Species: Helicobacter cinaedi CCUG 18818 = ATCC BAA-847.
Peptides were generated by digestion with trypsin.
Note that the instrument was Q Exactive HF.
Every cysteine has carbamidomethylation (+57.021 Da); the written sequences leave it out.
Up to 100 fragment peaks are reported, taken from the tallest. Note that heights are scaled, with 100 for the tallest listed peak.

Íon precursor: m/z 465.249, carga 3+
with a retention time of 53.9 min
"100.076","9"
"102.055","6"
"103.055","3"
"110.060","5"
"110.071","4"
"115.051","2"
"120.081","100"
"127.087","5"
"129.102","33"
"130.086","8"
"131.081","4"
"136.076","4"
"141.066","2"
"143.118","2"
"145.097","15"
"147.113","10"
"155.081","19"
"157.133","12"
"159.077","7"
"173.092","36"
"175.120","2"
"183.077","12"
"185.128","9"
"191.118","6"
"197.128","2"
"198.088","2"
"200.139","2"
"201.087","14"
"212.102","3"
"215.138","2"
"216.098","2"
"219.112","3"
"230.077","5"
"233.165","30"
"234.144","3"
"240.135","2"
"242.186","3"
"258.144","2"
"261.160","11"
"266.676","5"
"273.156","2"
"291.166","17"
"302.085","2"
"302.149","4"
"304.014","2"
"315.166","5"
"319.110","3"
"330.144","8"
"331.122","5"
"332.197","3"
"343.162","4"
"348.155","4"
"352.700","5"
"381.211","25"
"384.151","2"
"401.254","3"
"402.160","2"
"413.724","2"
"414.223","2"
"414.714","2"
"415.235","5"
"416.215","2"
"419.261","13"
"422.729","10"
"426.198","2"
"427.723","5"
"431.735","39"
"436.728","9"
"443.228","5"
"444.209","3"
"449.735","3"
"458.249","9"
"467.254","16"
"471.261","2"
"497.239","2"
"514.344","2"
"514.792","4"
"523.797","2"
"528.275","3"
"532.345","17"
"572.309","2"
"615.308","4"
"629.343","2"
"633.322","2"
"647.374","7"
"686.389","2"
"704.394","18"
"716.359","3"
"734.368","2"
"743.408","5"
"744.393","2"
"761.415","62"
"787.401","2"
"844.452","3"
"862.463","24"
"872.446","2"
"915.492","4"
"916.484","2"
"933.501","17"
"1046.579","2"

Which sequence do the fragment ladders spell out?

Precursor m/z 465.249, charge 3+, neutral mass 1392.725 Da.

Take water plus a proton (19.018) as the start and read the y series from the C-terminus:
y1 147.113: +128.095 = K
y2 234.144: +87.031 = S
y3 291.166: +57.022 = G
y4 419.261: +128.095 = K
y5 532.345: +113.084 = L/I
y6 647.374: +115.029 = D
y7 704.394: +57.020 = G
y8 761.415: +57.021 = G
y9 862.463: +101.048 = T
y10 933.501: +71.038 = A
y11 1046.579: +113.078 = L/I
What is left from the last y ion to MH+: 347.15 = a gap (residues unknown)

b-ion ladder, read starting at the N-terminus, from a single proton (1.007):
b2 201.087: +200.080 = a gap, perhaps A + E
b3 348.155: +147.068 = F
b 633.322: +285.167 = a gap, perhaps V + W

Partial sequence: [200.080 Da]FLATGGDLKGSK. Each L may be isoleucine.

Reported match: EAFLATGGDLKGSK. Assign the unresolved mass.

The gap of 200.080 is EA, calculated 200.080.
The whole peptide comes to 1392.725 Da, against 1392.725 measured.

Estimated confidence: 99%
Fragment assignments: 102.06 a1 | 115.05 internal-GG | 120.08 Imm-F | 129.10 y1-18 | 130.09 y1-17 | 131.08 internal-TG-28 | 141.07 internal-TG-18 | 147.11 y1 | 157.13 internal-LA-28 | 159.08 internal-TG | 173.09 a2 | 183.08 b2-18 | 185.13 internal-LA | 191.12 internal-AF-28 | 198.09 internal-TGG-18 | 201.09 b2 | 216.10 internal-TGG | 219.11 internal-AF | 230.08 internal-GGD | 233.17 internal-FL-28 | 234.14 y2 | 242.19 internal-LK | 261.16 internal-FL | 266.68 y5^2 | 273.16 y3-18 | 291.17 y3 | 330.14 b3-18 | 331.12 internal-TGGD | 332.20 internal-AFL | 343.16 internal-GGDL | 348.16 b3 | 352.70 y7^2 | 381.21 y8^2 | 401.25 y4-18 | 419.26 y4 | 422.73 y9-18^2 | 431.74 y9^2 | 443.23 b4-18 | 458.25 y10-18^2 | 467.25 y10^2 | 514.79 y11-18^2 | 523.80 y11^2 | 532.35 y5 | 615.31 b6-18 | 633.32 b6 | 647.37 y6 | 686.39 y7-18 | 704.39 y7 | 743.41 y8-18 | 744.39 y8-17 | 761.42 y8 | 844.45 y9-18 | 862.46 y9 | 915.49 y10-18 | 933.50 y10 | 1046.58 y11